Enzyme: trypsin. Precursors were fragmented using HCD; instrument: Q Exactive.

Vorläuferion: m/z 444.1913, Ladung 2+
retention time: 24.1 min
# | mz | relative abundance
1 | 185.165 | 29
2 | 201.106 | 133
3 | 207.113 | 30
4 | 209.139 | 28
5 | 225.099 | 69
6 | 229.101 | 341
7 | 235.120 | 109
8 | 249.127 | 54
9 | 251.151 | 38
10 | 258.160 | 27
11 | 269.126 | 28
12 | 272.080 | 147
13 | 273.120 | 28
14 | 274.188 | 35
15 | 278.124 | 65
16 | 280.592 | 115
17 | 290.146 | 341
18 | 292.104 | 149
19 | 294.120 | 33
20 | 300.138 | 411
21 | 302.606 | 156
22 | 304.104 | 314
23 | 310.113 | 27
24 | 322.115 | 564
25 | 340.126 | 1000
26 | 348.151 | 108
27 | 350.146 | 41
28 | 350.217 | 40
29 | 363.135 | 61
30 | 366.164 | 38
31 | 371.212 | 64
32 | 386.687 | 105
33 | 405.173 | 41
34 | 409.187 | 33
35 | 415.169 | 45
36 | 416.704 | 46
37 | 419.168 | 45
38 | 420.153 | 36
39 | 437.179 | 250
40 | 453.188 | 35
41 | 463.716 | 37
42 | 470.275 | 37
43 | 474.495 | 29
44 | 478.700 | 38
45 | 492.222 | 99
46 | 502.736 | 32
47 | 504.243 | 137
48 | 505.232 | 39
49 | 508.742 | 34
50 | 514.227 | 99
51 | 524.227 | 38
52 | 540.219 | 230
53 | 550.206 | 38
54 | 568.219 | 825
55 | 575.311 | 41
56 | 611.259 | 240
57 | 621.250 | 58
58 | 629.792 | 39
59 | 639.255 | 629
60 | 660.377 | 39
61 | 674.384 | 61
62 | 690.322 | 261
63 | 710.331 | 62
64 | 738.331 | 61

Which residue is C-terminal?
Methionine, M.

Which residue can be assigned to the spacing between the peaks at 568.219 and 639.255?
That is a gap of 71.036, so it matches alanine (A) (residue mass 71.037).

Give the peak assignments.
int. PM-CO 201.106, int. SH 225.099, int. PM 229.101, int. HP 235.120, y2 249.127, int. PMA 300.138, b3-H2O 322.115, b3 340.126, b4-H2O 419.168, b4 437.179, b5-H2O 550.206, b5 568.219, a6 611.259, b6-H2O 621.250, b6 639.255, a7 710.331, b7 738.331

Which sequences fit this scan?
DSHPMAVM (probable)